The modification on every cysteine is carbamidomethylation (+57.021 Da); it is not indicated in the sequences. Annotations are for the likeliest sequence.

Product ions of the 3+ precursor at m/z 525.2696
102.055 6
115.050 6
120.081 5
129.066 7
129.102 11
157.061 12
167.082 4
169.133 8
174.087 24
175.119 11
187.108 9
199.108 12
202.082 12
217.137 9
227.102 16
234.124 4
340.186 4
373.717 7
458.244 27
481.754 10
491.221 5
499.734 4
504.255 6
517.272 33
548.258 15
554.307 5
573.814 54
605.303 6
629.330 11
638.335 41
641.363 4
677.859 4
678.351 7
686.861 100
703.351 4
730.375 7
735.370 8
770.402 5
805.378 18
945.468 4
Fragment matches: imm(E) = 102.055 | a2 = 174.087 | y1 = 175.119 | int. SV = 187.108 | int. PE-CO = 199.108 | b2 = 202.082 | int. PE = 227.102 | int. PEL = 340.186 | y6^2 = 373.717 | y12^3 = 458.244 | y8^2 = 481.754 | y9^2 = 517.272 | y10^2 = 573.814 | y11-H2O^2 = 629.330 | y11^2 = 638.335 | y12-H2O^2 = 677.859 | y12-NH3^2 = 678.351 | y12^2 = 686.861 | y13^2 = 730.375 | y8-NH3 = 945.468
Peptide call: NSPELASESVTQRR [near certain]
Modifications: none; Calculated mass: 1572.7856 Da; Mass error: +0.9 ppm; Matched intensity: 73%; Cleavages seen: 8 of 13; Source protein: Supervillin (SVIL, O95425); Location: 318-331; Species: Homo sapiens; Observed mass: 1572.787 Da

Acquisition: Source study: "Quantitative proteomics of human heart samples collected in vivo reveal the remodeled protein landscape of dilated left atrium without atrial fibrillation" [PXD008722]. The sample was taken from Homo sapiens. Conditions of this sample: material: right atrium biopsy; clinical group: mitral valve regurgitation; fraction: 6. Proteins were digested with trypsin. The spectra come from Q Exactive, and fragmentation was by HCD.